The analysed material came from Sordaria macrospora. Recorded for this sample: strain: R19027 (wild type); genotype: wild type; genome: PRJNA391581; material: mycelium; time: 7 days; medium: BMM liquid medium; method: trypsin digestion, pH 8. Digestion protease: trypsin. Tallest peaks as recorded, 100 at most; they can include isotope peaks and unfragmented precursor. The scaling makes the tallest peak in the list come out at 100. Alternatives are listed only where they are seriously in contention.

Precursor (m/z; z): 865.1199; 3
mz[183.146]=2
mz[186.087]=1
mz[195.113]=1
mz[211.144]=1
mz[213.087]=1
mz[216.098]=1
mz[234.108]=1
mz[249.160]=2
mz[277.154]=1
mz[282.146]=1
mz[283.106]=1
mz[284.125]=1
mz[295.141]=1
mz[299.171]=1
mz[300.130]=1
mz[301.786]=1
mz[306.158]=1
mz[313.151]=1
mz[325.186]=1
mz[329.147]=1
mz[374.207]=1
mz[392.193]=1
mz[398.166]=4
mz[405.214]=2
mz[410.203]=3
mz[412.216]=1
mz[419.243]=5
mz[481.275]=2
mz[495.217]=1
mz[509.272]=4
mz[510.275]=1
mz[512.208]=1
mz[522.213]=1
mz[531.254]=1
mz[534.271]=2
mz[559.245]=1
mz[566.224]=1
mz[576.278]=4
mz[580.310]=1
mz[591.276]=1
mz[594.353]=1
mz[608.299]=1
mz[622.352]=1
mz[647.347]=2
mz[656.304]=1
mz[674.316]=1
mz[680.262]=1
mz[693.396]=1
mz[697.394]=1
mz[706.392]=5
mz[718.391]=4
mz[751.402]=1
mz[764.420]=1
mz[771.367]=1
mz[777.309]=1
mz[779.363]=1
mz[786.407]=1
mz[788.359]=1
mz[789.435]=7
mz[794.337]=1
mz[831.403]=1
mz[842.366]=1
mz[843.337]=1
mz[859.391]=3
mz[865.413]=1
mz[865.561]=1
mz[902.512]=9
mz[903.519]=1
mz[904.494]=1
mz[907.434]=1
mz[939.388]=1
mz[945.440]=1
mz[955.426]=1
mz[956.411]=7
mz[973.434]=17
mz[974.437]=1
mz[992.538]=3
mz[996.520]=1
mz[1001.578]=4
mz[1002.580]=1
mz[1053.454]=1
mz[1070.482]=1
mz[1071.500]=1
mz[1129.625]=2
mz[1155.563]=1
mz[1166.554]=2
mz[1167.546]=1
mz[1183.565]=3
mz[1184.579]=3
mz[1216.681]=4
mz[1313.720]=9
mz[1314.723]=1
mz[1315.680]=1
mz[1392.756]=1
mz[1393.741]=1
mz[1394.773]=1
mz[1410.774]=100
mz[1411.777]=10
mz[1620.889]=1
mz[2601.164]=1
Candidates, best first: {"YIQGNPDANPLPPSQVLAALDLMR": "99%"}
PTMs: none
Molecular formula: C115H185N31O35S
Monoisotopic mass: 2592.3370 Da
Share of listed intensity explained: 87%
Backbone bonds with an ion: 19 of 23
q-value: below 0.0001
Source protein: General negative regulator of transcription subunit 1 (SMACR_03402, A0A8S8ZQ14)
Location: 164-187
Residues whose order the peaks leave open: Y1-I2, G4-N5, P6-D7, M23-R24
Interpreted peaks: y13 = 1410.774 | b9 = 973.434 | y13 M+1 = 1411.777 | y12 = 1313.720 | y8 = 902.512 | b9-NH3 = 956.411 | y7 = 789.435 | y3 = 419.243 | y6 = 718.391 | internal PPSQV = 509.272 | internal NPDA = 398.166 | b5 = 576.278 | y9 = 1001.578 | y11 = 1216.681 | b11 = 1183.565 | b8 = 859.391 | internal PPSQ = 410.203 | b11-NH3 = 1166.554 | y4 = 534.271 | a2 = 249.160 | b3 = 405.214 | y5 = 647.347 | y10 = 1129.625 | y12 M+1 = 1314.723 | y13-NH3 = 1393.741 | b9-H2O = 955.426 | internal PPSQVL = 622.352 | internal QGN = 300.130 | b2 = 277.154 | b7 = 788.359 | b8-NH3 = 842.366 | internal QG = 186.087 | internal PL = 211.144 | internal PSQ = 313.151 | b9 M+1 = 974.437 | b5-NH3 = 559.245 | internal PD = 213.087 | internal PPSQV M+1 = 510.275 | internal PDA = 284.125 | y13-H2O = 1392.756 | internal PDANP = 495.217 | internal PDANPL = 608.299 | y8 M+1 = 903.519 | internal SQ = 216.098 | b10 = 1070.482 | a9 = 945.440 | internal PPS = 282.146 | y9 M+1 = 1002.580 | internal PSQ-H2O = 295.141 | internal PP = 195.113 | internal IQG = 299.171 | internal PSQV = 412.216 | y2 = 306.158 | b10-NH3 = 1053.454 | b6-NH3 = 656.304 | a8 = 831.403 | internal NPL = 325.186